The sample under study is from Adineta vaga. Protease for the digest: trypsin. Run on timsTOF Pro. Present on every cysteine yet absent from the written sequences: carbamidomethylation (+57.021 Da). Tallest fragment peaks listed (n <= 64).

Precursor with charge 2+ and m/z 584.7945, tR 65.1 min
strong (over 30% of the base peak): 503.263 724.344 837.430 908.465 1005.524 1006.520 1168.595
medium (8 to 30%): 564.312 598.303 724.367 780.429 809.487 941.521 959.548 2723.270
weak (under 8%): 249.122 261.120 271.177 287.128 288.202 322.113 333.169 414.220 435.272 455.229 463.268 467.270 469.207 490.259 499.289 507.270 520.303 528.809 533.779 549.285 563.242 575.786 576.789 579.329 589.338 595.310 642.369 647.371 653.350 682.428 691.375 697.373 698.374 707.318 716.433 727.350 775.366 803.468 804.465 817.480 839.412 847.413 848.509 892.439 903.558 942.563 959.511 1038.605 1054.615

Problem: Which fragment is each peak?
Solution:
- y2, 288.202
- y3, 435.272
- y4, 564.312
- y5, 724.344
- y6, 837.430
- y7, 908.465
- y8, 1005.524
- y8++, 503.263
- b2, 261.120
- y2-NH3, 271.177
- y5-NH3, 707.318
- precursor-H2O++, 575.786

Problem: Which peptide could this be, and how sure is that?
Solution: YPALCEFLR [almost certain, 99%]

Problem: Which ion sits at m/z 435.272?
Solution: The signal at m/z 435.272 corresponds to y3, namely the last 3 residues (FLR), charge 1+.

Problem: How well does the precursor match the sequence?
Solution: The theoretical value, m/z 584.7946, yields a relative error of -0.2 ppm.

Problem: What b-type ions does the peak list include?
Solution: b2.